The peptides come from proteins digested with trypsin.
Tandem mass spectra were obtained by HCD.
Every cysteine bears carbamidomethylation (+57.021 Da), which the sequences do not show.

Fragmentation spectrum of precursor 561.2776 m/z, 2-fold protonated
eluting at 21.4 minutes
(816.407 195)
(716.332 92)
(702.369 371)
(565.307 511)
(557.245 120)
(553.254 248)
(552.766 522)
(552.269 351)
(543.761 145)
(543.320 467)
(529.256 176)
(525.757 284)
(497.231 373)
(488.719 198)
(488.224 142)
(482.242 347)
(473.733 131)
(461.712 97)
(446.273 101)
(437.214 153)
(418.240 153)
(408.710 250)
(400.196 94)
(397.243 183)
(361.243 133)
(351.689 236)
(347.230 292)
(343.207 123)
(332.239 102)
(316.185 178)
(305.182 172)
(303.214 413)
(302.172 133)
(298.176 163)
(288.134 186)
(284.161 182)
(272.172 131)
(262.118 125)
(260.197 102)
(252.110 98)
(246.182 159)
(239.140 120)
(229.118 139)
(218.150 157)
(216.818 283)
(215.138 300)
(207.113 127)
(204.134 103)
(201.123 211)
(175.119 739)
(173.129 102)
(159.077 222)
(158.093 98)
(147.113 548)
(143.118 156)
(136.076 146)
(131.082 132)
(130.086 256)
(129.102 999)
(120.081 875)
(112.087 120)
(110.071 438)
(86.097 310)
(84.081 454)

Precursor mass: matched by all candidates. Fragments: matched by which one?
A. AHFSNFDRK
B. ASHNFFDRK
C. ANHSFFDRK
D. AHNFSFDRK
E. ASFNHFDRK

Answer: E

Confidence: confident, 99%
Fragment matches: {"y1": 147.113, "y2": 303.214, "y3": 418.240, "y4": 565.307, "y5": 702.369, "y5++": 351.689, "y6": 816.407, "y6++": 408.710, "y7++": 482.242, "y8++": 525.757, "b2": 159.077, "b5": 557.245, "b8++": 488.224, "y1-H2O": 129.102, "y1-NH3": 130.086, "y6-NH3++": 400.196, "y7-NH3++": 473.733, "b3-H2O": 288.134, "a2": 131.082, "p-H2O++": 552.269, "p-NH3++": 552.766, "internal NH": 252.110, "internal FN": 262.118, "immonium K-NH3": 84.081, "immonium H": 110.071, "immonium R-NH3": 112.087, "immonium F": 120.081}